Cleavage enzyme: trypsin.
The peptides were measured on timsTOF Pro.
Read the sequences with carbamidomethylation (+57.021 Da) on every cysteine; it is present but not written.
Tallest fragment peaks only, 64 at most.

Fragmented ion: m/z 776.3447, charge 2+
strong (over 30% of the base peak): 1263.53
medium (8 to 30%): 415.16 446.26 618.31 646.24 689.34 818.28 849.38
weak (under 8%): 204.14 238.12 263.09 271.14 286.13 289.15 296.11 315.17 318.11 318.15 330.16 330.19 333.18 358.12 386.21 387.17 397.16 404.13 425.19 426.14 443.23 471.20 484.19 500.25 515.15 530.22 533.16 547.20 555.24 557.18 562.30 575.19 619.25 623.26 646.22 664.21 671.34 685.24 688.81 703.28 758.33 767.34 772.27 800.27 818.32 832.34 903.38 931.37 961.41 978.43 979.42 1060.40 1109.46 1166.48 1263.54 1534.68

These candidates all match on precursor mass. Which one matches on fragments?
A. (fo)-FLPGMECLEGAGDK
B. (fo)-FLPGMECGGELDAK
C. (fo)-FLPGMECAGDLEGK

Result: C, (fo)-FLPGMECAGDLEGK.

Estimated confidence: 90%
Peak assignments:
m/z 204.14: y2
m/z 333.18: y3
m/z 446.26: y4
m/z 618.31: y6
m/z 689.34: y7
m/z 849.38: y8
m/z 425.19: y8^2
m/z 978.43: y9
m/z 1109.46: y10
m/z 555.24: y10^2
m/z 1166.48: y11
m/z 1263.53: y12
m/z 688.81: y13^2
m/z 289.15: b2
m/z 386.21: b3
m/z 443.23: b4
m/z 315.17: y3-H2O
m/z 671.34: y7-H2O
m/z 832.34: y8-NH3
m/z 961.41: y9-NH3
m/z 623.26: y12-H2O^2
m/z 271.14: b2-H2O
m/z 767.34: parent-H2O^2
m/z 404.13: int. CAGD
m/z 415.16: int. PGME
m/z 575.19: int. PGMEC